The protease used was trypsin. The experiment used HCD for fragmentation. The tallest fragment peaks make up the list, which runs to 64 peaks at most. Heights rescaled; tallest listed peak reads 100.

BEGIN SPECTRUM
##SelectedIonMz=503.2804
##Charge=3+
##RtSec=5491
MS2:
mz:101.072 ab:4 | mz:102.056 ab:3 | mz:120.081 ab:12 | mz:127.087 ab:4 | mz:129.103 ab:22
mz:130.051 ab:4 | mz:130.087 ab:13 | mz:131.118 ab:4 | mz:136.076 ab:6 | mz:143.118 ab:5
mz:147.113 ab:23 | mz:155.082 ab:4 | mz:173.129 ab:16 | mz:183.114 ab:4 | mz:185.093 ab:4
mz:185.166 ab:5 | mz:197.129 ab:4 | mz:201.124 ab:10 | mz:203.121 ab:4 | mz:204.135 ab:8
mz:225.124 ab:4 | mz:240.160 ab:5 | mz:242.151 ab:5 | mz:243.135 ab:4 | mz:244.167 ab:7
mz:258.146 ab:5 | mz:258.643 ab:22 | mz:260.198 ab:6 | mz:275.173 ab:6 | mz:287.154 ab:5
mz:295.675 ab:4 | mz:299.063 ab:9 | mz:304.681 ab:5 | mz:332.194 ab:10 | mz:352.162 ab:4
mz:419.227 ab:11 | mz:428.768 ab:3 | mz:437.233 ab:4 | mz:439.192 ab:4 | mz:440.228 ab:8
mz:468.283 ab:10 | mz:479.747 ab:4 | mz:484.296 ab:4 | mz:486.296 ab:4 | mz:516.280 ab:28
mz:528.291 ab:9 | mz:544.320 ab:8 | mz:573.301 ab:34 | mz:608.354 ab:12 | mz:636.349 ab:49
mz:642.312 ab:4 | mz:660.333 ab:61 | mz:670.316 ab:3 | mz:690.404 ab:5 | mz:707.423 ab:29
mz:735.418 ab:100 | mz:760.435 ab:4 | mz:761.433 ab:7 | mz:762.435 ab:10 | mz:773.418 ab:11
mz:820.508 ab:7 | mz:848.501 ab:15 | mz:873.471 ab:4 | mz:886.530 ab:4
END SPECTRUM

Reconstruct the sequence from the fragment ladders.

In neutral form, the 3+ precursor at m/z 503.2804 has a mass of 1506.819 Da.

In the y series, reading runs from the C-terminus and begins at water plus a proton (19.018):
y1 147.113: +128.095 = K
y2 204.135: +57.022 = G
y3 275.173: +71.038 = A
y4 332.194: +57.021 = G
y5 419.227: +87.033 = S
y6 516.280: +97.053 = P
y7 573.301: +57.021 = G
y8 660.333: +87.032 = S
y9 773.418: +113.085 = L/I
Last y ion to whole peptide (MH+): 734.41 = residues left unassigned

Here is the b series, read from the N-terminus and starting from a proton (1.007):
b1 130.051: +129.044 = maybe E
b? 440.228: +310.177 = residues left unassigned
b? 636.349: +196.121 = a gap that could be P + V
b? 735.418: +99.069 = V
b? 848.501: +113.083 = L/I

Reading, N- to C-terminus: <129.044><310.177><196.121>VLSGPSGAGK (unresolved stretches are given as masses). L = Leu or Ile.

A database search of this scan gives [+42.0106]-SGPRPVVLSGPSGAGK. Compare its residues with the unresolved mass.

129.044: [+42.0106]-S, 129.043 by calculation
310.177: GPR, 310.175 by calculation
196.121: PV, 196.121 by calculation
Total: 1506.815 Da calculated, 1506.819 Da from the precursor.

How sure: firm
Peak labels: [(735.418, "b7"), (660.333, "y8"), (636.349, "b6"), (573.301, "y7"), (707.423, "a7"), (516.280, "y6"), (147.113, "y1"), (258.643, "y6^2"), (129.103, "y1-H2O"), (173.129, "internal LS-CO"), (848.501, "b8"), (130.087, "y1-NH3"), (608.354, "a6"), (773.418, "y9"), (419.227, "y5"), (201.124, "internal LS"), (332.194, "y4"), (204.135, "y2"), (440.228, "b4"), (820.508, "a8"), (275.173, "y3"), (258.146, "y3-NH3"), (287.154, "y7^2"), (183.114, "internal LS-H2O"), (127.087, "internal GP-CO"), (130.051, "b1"), (197.129, "internal PV"), (155.082, "internal GP"), (185.093, "internal PS"), (102.056, "a1")]